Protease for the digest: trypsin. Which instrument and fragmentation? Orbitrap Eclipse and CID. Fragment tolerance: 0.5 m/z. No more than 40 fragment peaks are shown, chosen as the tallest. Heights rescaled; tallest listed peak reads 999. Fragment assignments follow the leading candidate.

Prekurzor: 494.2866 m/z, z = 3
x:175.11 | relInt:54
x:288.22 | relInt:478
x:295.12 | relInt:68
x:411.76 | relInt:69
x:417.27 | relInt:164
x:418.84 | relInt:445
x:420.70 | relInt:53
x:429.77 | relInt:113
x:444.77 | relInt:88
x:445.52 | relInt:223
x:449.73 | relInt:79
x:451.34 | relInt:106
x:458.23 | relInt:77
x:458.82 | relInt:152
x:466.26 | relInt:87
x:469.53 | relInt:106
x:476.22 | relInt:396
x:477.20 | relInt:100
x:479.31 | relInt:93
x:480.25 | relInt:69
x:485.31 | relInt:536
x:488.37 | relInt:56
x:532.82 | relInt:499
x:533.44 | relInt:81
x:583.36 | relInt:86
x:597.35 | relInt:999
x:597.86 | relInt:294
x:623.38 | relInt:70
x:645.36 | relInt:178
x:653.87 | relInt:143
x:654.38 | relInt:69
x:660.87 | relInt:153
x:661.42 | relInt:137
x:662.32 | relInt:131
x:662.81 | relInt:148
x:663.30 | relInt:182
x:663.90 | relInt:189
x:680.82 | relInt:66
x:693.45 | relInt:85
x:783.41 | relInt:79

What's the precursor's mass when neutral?
First m/z − 1.00728, then × 3: 1479.838 Da.

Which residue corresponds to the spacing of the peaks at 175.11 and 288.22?
Between the peaks lies a gap of 113.11, matching leucine or isoleucine (L/I), for which the residue mass is 113.08.

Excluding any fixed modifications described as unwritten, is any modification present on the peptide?
Yes, it bears a TMTpro tag on the N-terminus.

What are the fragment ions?
m/z 175.11: y(1)
m/z 288.22: y(2)
m/z 417.27: y(3)
m/z 645.36: y(5)
m/z 418.84: b(4)^2+
m/z 532.82: b(6)^2+
m/z 597.35: b(7)^2+
m/z 653.87: b(8)^2+
m/z 466.26: b(5)-H2O^2+
m/z 693.45: a(3)
m/z 488.37: parent-H2O^3+

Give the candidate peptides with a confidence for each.
(+304.21)-FRLDLDELR
Confidence in the match: confident, 98%

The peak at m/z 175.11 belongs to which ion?
Identity of m/z 175.11: y(1) - the last residue (R), charge 1+.

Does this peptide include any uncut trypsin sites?
The sequence shows 1: after R2.